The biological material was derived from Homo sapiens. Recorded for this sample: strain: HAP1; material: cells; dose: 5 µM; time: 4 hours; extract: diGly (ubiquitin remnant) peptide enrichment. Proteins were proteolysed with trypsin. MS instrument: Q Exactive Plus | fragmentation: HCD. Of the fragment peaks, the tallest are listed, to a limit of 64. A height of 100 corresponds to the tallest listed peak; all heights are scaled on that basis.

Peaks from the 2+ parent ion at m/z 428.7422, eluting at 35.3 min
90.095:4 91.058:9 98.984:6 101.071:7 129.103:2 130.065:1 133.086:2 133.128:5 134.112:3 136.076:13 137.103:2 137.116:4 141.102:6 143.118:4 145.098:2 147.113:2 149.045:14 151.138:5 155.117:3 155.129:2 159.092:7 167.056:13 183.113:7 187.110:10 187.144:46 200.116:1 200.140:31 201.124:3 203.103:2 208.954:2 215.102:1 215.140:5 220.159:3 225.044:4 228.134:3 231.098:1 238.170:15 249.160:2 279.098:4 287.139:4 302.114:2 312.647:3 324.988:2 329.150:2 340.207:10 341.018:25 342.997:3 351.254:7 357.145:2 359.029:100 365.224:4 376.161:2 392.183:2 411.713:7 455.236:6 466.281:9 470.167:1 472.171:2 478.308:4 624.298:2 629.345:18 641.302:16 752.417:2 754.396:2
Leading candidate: NIYDISK(+4.03)
Confidence: confident, 99%
Chemical formula: C38H57[2H]4N9O13
Precursor mass error: +6.8 ppm
Share of listed intensity explained: 23%
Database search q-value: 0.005
Species: Homo sapiens
Measured neutral mass: 855.470 Da
Fragment annotation:
133.128  y1-H2O
134.112  y1-NH3
136.076  imm(Y)
151.138  y1
200.140  a2
220.159  y2-H2O
228.134  b2
238.170  y2
351.254  y3
392.183  internal IYD
466.281  y4
629.345  y5